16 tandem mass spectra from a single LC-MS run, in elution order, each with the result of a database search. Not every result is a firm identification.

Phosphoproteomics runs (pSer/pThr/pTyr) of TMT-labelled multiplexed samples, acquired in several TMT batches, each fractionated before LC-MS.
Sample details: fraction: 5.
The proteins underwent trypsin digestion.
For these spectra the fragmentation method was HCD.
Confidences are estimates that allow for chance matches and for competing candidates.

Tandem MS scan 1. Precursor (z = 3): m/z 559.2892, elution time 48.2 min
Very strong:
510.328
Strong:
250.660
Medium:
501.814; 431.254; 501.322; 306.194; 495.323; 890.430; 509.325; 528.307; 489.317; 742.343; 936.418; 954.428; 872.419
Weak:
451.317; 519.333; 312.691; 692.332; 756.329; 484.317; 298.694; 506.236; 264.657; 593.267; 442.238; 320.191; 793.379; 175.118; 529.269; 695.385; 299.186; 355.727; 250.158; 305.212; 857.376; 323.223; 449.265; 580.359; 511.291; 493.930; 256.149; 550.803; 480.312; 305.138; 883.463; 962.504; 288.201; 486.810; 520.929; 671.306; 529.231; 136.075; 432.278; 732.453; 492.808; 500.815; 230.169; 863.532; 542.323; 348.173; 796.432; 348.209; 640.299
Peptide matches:
1) [TMTpro]-HS[Phospho]LASTDEK[TMTpro]	90%
Peak annotations: 256.149 [b2-H3PO4 2+], 305.138 [b2 2+], 305.212 [tag ion], 312.691 [b3-H3PO4 2+], 348.209 [b4-H3PO4 2+], 442.238 [y5 2+], 451.317 [y1], 511.291 [b2-H3PO4], 580.359 [y2], 695.385 [y3], 796.432 [y4], 883.463 [y5]

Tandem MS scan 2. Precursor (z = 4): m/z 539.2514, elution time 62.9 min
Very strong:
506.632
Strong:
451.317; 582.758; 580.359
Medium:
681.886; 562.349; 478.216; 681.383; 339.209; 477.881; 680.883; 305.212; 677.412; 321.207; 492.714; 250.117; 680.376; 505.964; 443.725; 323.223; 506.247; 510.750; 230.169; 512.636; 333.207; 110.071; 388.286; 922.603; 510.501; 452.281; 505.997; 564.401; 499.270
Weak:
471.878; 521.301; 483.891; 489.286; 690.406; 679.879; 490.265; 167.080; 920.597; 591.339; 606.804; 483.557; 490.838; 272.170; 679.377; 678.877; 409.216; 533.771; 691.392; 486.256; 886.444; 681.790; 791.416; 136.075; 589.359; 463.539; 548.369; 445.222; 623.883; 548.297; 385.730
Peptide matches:
1) [TMTpro]-FNGGHS[Phospho]PTQS[Phospho]PEK[TMTpro]	85%
2) [TMTpro]-FNGGHS[Phospho]PT[Phospho]QSPEK[TMTpro]	15%
Peak annotations (best match): 110.071 [Imm-H], 305.212 [tag ion], 339.209 [y3 2+], 409.216 [b5 2+], 443.725 [b6-H3PO4 2+], 451.317 [y1], 452.281 [b1], 492.714 [b6 2+], 562.349 [y2-H2O], 580.359 [y2], 582.758 [b8-H2O 2+], 606.804 [b9-H3PO4 2+], 677.412 [y3], 886.444 [b6-H3PO4]

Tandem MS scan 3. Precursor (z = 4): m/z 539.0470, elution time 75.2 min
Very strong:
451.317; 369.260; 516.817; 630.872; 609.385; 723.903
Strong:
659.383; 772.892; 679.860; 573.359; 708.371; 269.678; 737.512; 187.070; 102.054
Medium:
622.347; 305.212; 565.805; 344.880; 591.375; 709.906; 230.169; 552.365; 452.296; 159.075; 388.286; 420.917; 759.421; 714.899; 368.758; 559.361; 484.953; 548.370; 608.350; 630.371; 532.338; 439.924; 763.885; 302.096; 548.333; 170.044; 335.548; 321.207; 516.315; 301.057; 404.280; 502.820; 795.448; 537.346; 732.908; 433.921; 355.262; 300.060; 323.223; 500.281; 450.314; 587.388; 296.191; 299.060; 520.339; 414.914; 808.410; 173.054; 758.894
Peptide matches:
1) [TMTpro]-K[TMTpro]PS[Phospho]ELN[Deamidated]GEASK[TMTpro]	90%
Peak annotations: 102.054 [Imm-E], 159.075 [internal AS], 173.054 [internal N[Deamidated]G], 187.070 [internal GE], 269.678 [y2 2+], 296.191 [y3-H2O 2+], 302.096 [internal N[Deamidated]GE], 305.212 [tag ion], 369.260 [b1 2+], 451.317 [y1], 452.296 [b3-H3PO4 2+], 516.817 [b4-H3PO4 2+], 520.339 [y2-H2O], 565.805 [b4 2+], 573.359 [b5-H3PO4 2+], 591.375 [y3-H2O], 609.385 [y3], 622.347 [b5 2+], 630.872 [b6-H3PO4 2+], 659.383 [b7-H3PO4 2+], 679.860 [b6 2+], 708.371 [b7 2+], 723.903 [b8-H3PO4 2+], 737.512 [b1], 759.421 [b9-H3PO4 2+], 763.885 [b8-H2O 2+], 772.892 [b8 2+], 795.448 [y5], 808.410 [b9 2+]

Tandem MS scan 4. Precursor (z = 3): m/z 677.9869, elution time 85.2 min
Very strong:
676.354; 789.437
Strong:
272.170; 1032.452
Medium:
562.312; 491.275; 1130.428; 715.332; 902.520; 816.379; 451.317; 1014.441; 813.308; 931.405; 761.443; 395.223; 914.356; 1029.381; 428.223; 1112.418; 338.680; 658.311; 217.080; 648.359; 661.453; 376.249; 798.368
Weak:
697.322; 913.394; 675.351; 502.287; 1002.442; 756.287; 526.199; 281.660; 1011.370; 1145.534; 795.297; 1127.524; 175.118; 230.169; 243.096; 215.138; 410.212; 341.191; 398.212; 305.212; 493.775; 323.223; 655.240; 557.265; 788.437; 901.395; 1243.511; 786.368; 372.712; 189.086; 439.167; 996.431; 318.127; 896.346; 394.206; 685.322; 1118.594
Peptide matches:
1) [TMTpro]-ADANLLTDTGTESS[Phospho]PR	98%
Peak annotations: 175.118 [y1], 189.086 [internal TD-CO], 215.138 [internal LT], 217.080 [internal TD], 272.170 [y2], 305.212 [tag ion], 318.127 [internal TDT], 341.191 [y3-H3PO4], 376.249 [b1], 428.223 [y4-H3PO4], 439.167 [y3], 491.275 [b2], 526.199 [y4], 557.265 [y5-H3PO4], 562.312 [b3], 648.359 [a4], 655.240 [y5], 658.311 [y6-H3PO4], 676.354 [b4], 715.332 [y7-H3PO4], 756.287 [y6], 761.443 [a5], 789.437 [b5], 795.297 [y7-H2O], 813.308 [y7], 816.379 [y8-H3PO4], 896.346 [y8-H2O], 902.520 [b6], 914.356 [y8], 931.405 [y9-H3PO4], 1011.370 [y9-H2O], 1029.381 [y9], 1032.452 [y10-H3PO4], 1112.418 [y10-H2O], 1118.594 [b8], 1130.428 [y10], 1145.534 [y11-H3PO4], 1243.511 [y11]

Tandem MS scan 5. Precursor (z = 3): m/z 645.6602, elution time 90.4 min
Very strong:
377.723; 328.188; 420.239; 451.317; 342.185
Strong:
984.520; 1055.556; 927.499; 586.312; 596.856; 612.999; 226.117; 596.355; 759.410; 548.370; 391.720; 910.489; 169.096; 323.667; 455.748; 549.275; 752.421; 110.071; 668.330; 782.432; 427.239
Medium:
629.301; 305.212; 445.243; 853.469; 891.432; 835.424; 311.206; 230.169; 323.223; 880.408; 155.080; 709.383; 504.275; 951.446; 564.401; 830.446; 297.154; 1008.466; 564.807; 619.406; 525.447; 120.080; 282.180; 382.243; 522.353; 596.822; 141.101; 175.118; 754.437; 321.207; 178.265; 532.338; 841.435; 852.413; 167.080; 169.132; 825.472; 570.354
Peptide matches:
1) [TMTpro]-DPS[Phospho]PVAGPALPPNYR	98%
Peak annotations: 175.118 [y1], 226.117 [internal AGP], 282.180 [internal PAL], 297.154 [internal AGPA], 305.212 [tag ion], 323.667 [y5 2+], 420.239 [b1], 549.275 [y4], 586.312 [b3-H3PO4], 612.999 [prec-H3PO4 3+], 629.301 [y5-NH3], 709.383 [y14-H3PO4 2+], 759.410 [y6], 782.432 [b5-H3PO4], 830.446 [y7], 852.413 [a5], 853.469 [b6-H3PO4], 880.408 [b5], 910.489 [b7-H3PO4], 927.499 [y8], 951.446 [b6], 984.520 [y9], 1008.466 [b7], 1055.556 [y10]

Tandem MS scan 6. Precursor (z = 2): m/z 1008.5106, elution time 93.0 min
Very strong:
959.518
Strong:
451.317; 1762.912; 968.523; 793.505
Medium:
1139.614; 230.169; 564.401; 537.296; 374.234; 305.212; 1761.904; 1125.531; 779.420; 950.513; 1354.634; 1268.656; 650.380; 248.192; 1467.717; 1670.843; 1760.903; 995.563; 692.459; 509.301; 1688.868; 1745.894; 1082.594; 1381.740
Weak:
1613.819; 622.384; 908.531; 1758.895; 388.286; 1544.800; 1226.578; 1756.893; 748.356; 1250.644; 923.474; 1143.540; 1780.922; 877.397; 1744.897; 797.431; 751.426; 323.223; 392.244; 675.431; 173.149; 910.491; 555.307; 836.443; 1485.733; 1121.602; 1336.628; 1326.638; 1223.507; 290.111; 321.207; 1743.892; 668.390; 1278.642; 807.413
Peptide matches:
1) [TMTpro]-S[Phospho]YLEGSSDTQLK[TMTpro]	99%
Peak annotations: 305.212 [tag ion], 451.317 [y1], 537.296 [b2-H3PO4], 564.401 [y2], 650.380 [b3-H3PO4], 675.431 [y3-NH3], 692.459 [y3], 748.356 [b3], 779.420 [b4-H3PO4], 793.505 [y4], 836.443 [b5-H3PO4], 877.397 [b4], 908.531 [y5], 923.474 [b6-H3PO4], 959.518 [prec-H3PO4 2+], 995.563 [y6], 1082.594 [y7], 1121.602 [y8-H2O], 1125.531 [b8-H3PO4], 1139.614 [y8], 1223.507 [b8], 1226.578 [b9-H3PO4], 1250.644 [y9-H2O], 1268.656 [y9], 1354.634 [b10-H3PO4], 1381.740 [y10], 1467.717 [b11-H3PO4], 1544.800 [y11]

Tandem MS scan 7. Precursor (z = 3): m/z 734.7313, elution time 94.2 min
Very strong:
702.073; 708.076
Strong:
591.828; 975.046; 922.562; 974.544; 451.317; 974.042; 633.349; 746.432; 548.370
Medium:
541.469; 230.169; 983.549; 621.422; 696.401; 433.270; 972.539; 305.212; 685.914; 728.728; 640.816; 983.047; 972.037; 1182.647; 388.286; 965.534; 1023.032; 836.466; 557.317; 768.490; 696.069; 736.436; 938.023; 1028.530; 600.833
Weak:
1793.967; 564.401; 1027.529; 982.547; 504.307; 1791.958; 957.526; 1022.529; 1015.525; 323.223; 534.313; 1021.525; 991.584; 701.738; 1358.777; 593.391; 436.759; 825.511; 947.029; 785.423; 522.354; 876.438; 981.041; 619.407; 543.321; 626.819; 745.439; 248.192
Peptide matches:
1) [TMTpro]-QAELPNRS[Phospho]PGFGIK[TMTpro]	99%
Peak annotations: 305.212 [tag ion], 433.270 [b1], 451.317 [y1], 504.307 [b2], 557.317 [b7 2+], 564.401 [y2], 591.828 [b8-H3PO4 2+], 621.422 [y3], 633.349 [b3], 640.816 [b8 2+], 702.073 [prec-H3PO4 3+], 728.728 [prec-H2O 3+], 736.436 [y11-H3PO4 2+], 746.432 [b4], 768.490 [y4], 785.423 [y11 2+], 825.511 [y5], 836.466 [y13-H3PO4 2+], 876.438 [b13 2+], 922.562 [y6], 957.526 [b6], 991.584 [y7-H3PO4], 1182.647 [b8-H3PO4], 1358.777 [y10-H3PO4]

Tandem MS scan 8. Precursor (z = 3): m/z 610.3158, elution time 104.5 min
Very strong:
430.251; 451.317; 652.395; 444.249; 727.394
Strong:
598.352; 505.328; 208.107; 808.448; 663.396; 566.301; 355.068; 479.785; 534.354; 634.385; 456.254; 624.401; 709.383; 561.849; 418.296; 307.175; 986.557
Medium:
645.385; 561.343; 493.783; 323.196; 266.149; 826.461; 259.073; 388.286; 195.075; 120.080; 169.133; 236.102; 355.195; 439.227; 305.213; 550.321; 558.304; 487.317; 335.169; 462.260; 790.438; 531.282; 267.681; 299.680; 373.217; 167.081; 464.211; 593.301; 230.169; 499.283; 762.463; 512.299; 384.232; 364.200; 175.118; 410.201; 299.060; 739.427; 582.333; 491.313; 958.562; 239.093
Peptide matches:
1) [TMTpro]-LSFSS[Phospho]PVEM[Oxidation]K[TMTpro]	98%
Peak annotations: 120.080 [Imm-F], 267.681 [y2-CH4SO 2+], 299.680 [y2 2+], 305.213 [tag ion], 355.195 [y3-H2O 2+], 364.200 [y3 2+], 418.296 [b1], 451.317 [y1], 462.260 [y5 2+], 487.317 [b2-H2O], 505.328 [b2], 534.354 [y2-CH4SO], 598.352 [y2], 624.401 [a3], 634.385 [b3-H2O], 652.395 [b3], 663.396 [y3-CH4SO], 709.383 [y3-H2O], 727.394 [y3], 739.427 [b4], 762.463 [y4-CH4SO], 808.448 [b5-H3PO4], 826.461 [y4]

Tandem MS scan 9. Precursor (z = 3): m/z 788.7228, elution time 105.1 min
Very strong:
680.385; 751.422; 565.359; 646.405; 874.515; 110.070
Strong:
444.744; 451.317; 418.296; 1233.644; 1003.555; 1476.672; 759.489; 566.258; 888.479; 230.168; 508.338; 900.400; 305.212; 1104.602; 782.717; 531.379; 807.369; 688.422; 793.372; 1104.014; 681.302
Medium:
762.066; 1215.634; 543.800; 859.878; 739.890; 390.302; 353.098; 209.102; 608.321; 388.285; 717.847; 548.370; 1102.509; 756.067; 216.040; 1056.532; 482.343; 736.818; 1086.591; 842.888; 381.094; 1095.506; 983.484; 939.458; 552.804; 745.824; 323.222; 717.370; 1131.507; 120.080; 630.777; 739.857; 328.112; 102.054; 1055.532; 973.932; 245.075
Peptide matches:
1) [TMTpro]-LLDIDETEY[Phospho]HADGGK[TMTpro]	99%
Peak annotations: 102.054 [Imm-E], 110.070 [Imm-H], 209.102 [internal HA], 216.040 [Imm-Y(ph)], 245.075 [internal DE], 305.212 [tag ion], 353.098 [internal Y[Phospho]H-CO], 381.094 [internal Y[Phospho]H], 390.302 [a1], 418.296 [b1], 444.744 [y6 2+], 451.317 [y1], 508.338 [y2], 531.379 [b2], 565.359 [y3], 566.258 [y7 2+], 630.777 [y8 2+], 646.405 [b3], 680.385 [y4], 681.302 [y9 2+], 736.818 [y10-H2O 2+], 745.824 [y10 2+], 751.422 [y5], 756.067 [prec-H3PO4 3+], 759.489 [b4], 782.717 [prec-H2O 3+], 807.369 [b10 2+], 842.888 [b11 2+], 859.878 [y12 2+], 874.515 [b5], 888.479 [y6], 900.400 [b12 2+], 973.932 [y14 2+], 1003.555 [b6], 1086.591 [b7-H2O], 1104.602 [b7], 1131.507 [y7], 1215.634 [b8-H2O], 1233.644 [b8], 1476.672 [b9]

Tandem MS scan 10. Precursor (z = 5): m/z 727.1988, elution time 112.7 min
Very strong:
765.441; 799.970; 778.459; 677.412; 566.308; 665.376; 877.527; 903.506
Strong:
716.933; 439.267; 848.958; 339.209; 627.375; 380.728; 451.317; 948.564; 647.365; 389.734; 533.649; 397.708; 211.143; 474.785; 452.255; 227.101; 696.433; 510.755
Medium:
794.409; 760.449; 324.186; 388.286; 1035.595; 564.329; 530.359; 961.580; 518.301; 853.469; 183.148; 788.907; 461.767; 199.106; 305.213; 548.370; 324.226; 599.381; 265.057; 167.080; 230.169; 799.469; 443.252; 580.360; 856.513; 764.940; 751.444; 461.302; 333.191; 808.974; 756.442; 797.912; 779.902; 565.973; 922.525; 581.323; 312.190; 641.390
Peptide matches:
1) [TMTpro]-STATLVASSGSGTSTPLIPS[Phospho]PK[TMTpro]PEPEK[TMTpro]	99%
Peak annotations: 183.148 [internal PL-CO], 199.106 [internal TP], 211.143 [internal PL], 227.101 [internal PE], 265.057 [internal PS[Phospho]], 305.213 [tag ion], 312.190 [internal TPL], 324.226 [internal PLI], 339.209 [y3 2+], 443.252 [y5-H2O 2+], 451.317 [y1], 452.255 [y5 2+], 530.359 [internal PK[TMTpro]], 564.329 [b3], 566.308 [y9 3+], 580.360 [y2], 647.365 [b4-H2O], 665.376 [b4], 677.412 [y3], 716.933 [y7 2+], 751.444 [y8-H3PO4 2+], 760.449 [b5-H2O], 778.459 [b5], 794.409 [internal PS[Phospho]PK[TMTpro]], 799.970 [y9-H3PO4 2+], 848.958 [y9 2+], 856.513 [y10-H3PO4 2+], 877.527 [b6], 903.506 [y5], 948.564 [b7], 961.580 [y12-H3PO4 2+], 1035.595 [b8]

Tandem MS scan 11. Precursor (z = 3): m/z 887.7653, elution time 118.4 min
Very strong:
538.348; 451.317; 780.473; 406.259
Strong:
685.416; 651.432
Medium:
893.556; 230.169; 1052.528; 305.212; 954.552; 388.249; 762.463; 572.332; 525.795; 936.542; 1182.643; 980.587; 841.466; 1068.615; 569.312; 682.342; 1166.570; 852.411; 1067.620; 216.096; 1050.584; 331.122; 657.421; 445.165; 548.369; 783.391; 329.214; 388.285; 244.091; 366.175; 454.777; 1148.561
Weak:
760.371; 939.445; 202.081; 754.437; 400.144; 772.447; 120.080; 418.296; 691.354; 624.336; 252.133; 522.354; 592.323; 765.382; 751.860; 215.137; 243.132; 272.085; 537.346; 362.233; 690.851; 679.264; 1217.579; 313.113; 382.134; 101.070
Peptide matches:
1) [TMTpro]-TPS[Phospho]LSS[Phospho]LNSQDSSIEISK[TMTpro]	80%
2) [TMTpro]-TPS[Phospho]LS[Phospho]SLNSQDSSIEISK[TMTpro]	10%
3) [TMTpro]-T[Phospho]PSLSS[Phospho]LNSQDSSIEISK[TMTpro]	10%
Peak annotations (best match): 101.070 [Imm-Q], 202.081 [internal NS], 215.137 [internal IE-CO], 216.096 [internal SQ], 243.132 [internal IE], 244.091 [internal QD], 305.212 [tag ion], 313.113 [internal SQD-H2O], 331.122 [internal SQD], 406.259 [b1], 445.165 [internal NSQD], 451.317 [y1], 525.795 [y7-NH3 2+], 538.348 [y2], 572.332 [b3-H3PO4], 651.432 [y3], 685.416 [b4-H3PO4], 690.851 [y10-NH3 2+], 691.354 [y10-NH3 2+ isotope], 762.463 [y4-H2O], 765.382 [b4-H2O], 772.447 [b5-H3PO4], 780.473 [y4], 783.391 [b4], 852.411 [b5-H2O], 893.556 [y5], 939.445 [b6-H3PO4], 980.587 [y6], 1050.584 [y7-NH3], 1052.528 [b7-H3PO4], 1067.620 [y7], 1068.615 [y7 isotope], 1166.570 [b8-H3PO4], 1182.643 [y8]

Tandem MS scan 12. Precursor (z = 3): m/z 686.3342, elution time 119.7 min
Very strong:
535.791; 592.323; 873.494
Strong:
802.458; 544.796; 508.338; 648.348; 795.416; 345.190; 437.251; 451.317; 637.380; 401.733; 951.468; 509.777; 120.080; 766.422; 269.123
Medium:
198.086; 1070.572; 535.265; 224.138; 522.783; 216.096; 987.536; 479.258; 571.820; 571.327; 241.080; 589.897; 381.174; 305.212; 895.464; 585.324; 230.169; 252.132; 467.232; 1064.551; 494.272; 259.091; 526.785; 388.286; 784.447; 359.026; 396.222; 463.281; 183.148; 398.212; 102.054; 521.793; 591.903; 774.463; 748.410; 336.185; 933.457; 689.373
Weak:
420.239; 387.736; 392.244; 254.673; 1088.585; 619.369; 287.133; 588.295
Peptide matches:
1) [TMTpro]-DDIFSS[Phospho]LEEEGK[TMTpro]	50%
2) [TMTpro]-DDIFS[Phospho]SLEEEGK[TMTpro]	50%
Peak annotations (best match): 102.054 [Imm-E], 120.080 [Imm-F], 254.673 [y2 2+], 305.212 [tag ion], 392.244 [a1], 420.239 [b1], 451.317 [y1], 508.338 [y2], 535.265 [b2], 619.369 [y3-H2O], 637.380 [y3], 648.348 [b3], 748.410 [y4-H2O], 766.422 [y4], 795.416 [b4], 895.464 [y5], 951.468 [b6-H3PO4], 1064.551 [b7-H3PO4]

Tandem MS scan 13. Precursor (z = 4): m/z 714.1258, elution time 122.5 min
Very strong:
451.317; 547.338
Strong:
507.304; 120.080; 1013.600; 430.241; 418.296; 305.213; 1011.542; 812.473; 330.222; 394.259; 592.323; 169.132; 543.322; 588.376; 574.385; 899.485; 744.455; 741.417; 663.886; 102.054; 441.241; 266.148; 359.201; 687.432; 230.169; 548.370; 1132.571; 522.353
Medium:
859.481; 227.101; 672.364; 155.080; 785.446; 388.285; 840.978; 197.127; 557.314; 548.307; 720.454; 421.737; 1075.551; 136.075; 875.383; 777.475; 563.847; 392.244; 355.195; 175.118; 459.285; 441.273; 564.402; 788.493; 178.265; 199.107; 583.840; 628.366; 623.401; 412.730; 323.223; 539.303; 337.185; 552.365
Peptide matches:
1) [TMTpro]-SIS[Phospho]LGDSEGPVTAELPQSLHK[TMTpro]	90%
Peak annotations: 102.054 [Imm-E], 305.213 [tag ion], 355.195 [internal GPVT], 392.244 [b1], 451.317 [y1], 507.304 [y6 2+], 563.847 [y7 2+], 588.376 [y2], 628.366 [y8 2+], 663.886 [y9 2+], 687.432 [b4-H3PO4], 744.455 [b5-H3PO4], 788.493 [y4], 812.473 [y12 2+], 840.978 [y13 2+], 859.481 [b6-H3PO4], 1013.600 [y6], 1075.551 [b8-H3PO4], 1132.571 [b9-H3PO4]

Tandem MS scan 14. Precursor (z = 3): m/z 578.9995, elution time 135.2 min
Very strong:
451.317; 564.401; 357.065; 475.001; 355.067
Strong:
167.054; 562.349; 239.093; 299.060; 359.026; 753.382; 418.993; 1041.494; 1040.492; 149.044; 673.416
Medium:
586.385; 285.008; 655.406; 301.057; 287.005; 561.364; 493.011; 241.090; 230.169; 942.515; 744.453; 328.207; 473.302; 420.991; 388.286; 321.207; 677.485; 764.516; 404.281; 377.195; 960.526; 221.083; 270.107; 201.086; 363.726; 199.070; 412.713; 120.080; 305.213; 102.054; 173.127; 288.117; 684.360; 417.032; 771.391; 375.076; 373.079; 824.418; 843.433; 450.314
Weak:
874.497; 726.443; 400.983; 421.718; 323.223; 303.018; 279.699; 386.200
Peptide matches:
1) [TMTpro]-VS[Phospho]LSAESLLK[TMTpro]	99%
Peak annotations: 102.054 [Imm-E], 270.107 [internal SAE-H2O], 288.117 [internal SAE], 305.213 [tag ion], 404.281 [b1], 451.317 [y1], 473.302 [b2-H3PO4], 564.401 [y2], 586.385 [b3-H3PO4], 673.416 [b4-H3PO4], 677.485 [y3], 684.360 [b3], 744.453 [b5-H3PO4], 753.382 [b4-H2O], 764.516 [y4], 771.391 [b4], 824.418 [b5-H2O], 960.526 [b7-H3PO4], 1040.492 [b7-H2O], 1041.494 [b7-H2O isotope]

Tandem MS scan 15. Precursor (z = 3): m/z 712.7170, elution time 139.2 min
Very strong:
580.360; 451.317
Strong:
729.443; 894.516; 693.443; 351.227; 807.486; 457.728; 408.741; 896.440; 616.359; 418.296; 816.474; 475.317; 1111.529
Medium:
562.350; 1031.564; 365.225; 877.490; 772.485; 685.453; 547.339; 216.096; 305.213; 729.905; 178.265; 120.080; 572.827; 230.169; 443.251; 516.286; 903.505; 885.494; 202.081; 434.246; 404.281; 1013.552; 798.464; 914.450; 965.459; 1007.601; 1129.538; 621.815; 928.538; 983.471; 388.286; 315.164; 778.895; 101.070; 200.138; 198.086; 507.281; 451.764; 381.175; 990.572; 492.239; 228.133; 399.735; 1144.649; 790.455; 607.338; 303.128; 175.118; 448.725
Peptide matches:
1) [TMTpro]-IES[Phospho]SIQSLQDLSK[TMTpro]	85%
2) [TMTpro]-IES[Phospho]ISQSLQDLSK[TMTpro]	5%
Peak annotations (best match): 101.070 [Imm-Q], 305.213 [tag ion], 418.296 [b1], 451.317 [y1], 547.339 [b2], 616.359 [b3-H3PO4], 816.474 [b5-H3PO4], 877.490 [y5-NH3], 894.516 [y5], 896.440 [b5-H2O], 914.450 [b5], 990.572 [y6-NH3], 1007.601 [y6], 1031.564 [b7-H3PO4], 1111.529 [b7-H2O], 1129.538 [b7], 1144.649 [b8-H3PO4]

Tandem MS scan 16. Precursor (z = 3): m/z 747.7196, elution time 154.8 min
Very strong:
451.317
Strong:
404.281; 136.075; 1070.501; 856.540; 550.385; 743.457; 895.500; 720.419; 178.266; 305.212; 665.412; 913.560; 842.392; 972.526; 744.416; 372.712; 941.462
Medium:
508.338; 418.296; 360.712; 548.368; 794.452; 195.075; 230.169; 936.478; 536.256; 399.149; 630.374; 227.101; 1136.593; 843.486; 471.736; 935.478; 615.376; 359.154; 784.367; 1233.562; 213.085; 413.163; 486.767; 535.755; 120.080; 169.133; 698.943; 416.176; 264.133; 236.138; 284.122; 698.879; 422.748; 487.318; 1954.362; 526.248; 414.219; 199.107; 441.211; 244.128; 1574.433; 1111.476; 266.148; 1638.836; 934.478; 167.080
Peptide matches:
1) [TMTpro]-LS[Phospho]QEVEYLTEDVK[TMTpro]	98%
Peak annotations: 136.075 [Imm-Y], 305.212 [tag ion], 418.296 [b1], 451.317 [y1], 487.318 [b2-H3PO4], 550.385 [y2], 615.376 [b3-H3PO4], 665.412 [y3], 744.416 [b4-H3PO4], 794.452 [y4], 842.392 [b4], 843.486 [b5-H3PO4], 895.500 [y5], 941.462 [b5], 972.526 [b6-H3PO4], 1070.501 [b6], 1233.562 [b7], 1638.836 [y11-H2O]